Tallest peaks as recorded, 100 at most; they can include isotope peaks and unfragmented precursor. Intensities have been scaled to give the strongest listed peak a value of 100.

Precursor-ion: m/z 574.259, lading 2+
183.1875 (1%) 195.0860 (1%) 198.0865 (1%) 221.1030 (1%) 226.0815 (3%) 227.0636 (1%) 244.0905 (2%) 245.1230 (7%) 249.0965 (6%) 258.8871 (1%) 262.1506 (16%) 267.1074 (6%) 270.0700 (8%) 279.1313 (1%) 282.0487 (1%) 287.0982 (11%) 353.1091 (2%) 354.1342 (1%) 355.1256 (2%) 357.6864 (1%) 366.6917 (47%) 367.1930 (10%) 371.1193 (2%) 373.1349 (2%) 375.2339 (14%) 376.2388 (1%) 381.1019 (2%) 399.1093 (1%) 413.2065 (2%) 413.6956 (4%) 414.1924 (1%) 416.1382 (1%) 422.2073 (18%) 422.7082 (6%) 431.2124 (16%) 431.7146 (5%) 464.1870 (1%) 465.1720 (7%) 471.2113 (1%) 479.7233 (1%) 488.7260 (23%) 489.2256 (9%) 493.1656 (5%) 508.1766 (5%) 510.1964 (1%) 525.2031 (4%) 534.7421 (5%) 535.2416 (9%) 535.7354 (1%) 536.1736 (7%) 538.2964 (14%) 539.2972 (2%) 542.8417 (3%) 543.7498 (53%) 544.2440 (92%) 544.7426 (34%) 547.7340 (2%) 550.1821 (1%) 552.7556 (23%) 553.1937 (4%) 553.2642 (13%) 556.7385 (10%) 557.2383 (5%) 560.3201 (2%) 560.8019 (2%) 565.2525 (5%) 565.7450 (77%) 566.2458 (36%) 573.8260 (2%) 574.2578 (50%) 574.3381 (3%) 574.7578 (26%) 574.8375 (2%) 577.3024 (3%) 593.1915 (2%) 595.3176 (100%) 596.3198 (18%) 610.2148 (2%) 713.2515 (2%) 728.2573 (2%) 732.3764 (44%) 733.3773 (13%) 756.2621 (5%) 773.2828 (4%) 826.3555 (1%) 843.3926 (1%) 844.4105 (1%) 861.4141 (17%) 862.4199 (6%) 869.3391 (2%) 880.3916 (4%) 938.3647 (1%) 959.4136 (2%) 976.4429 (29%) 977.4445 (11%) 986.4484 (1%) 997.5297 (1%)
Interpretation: [+43.0058]-QDEHGYISR
P(correct): 99%
Monoisotopic mass: 1146.5054 Da
Intensity explained: 68%
Protein's organism: Homo sapiens
Neutral mass: 1146.503 Da
Residues whose order the peaks leave open: S8-R9
Annotated peaks:
195.0860  internal HG
245.1230  y2-NH3
249.0965  internal EH-H2O
262.1506  y2
267.1074  internal EH
270.0700  b2-NH3
287.0982  b2
357.6864  y6-H2O 2+
366.6917  y6 2+
367.1930  y6 2+ 13C
375.2339  y3
376.2388  y3 13C
399.1093  b3-NH3
416.1382  b3
422.2073  y7-H2O 2+
422.7082  y7-H2O 2+ 13C
431.2124  y7 2+
431.7146  y7 2+ 13C
479.7233  y8-H2O 2+
488.7260  y8 2+
489.2256  y8 2+ 13C
525.2031  a4
536.1736  b4-NH3
538.2964  y4
539.2972  y4 13C
553.1937  b4
565.2525  prec-H2O 2+
565.7450  prec-NH3 2+
566.2458  prec-NH3 2+ 13C
574.2578  prec 2+
574.7578  prec 2+ 13C
577.3024  y5-H2O
593.1915  b5-NH3
595.3176  y5
596.3198  y5 13C
610.2148  b5
732.3764  y6
733.3773  y6 13C
756.2621  b6-NH3
773.2828  b6
861.4141  y7
862.4199  y7 13C
869.3391  b7-NH3
959.4136  y8-NH3
976.4429  y8
977.4445  y8 13C

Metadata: Species of origin: Homo sapiens. Conditions of this sample: strain: BT-474; material: cultured breast cancer cells; extract: full proteome, hydrophilic strong anion exchange fractionation; fraction: 14. Proteins were cut into peptides with trypsin. Fragmentation mode: HCD.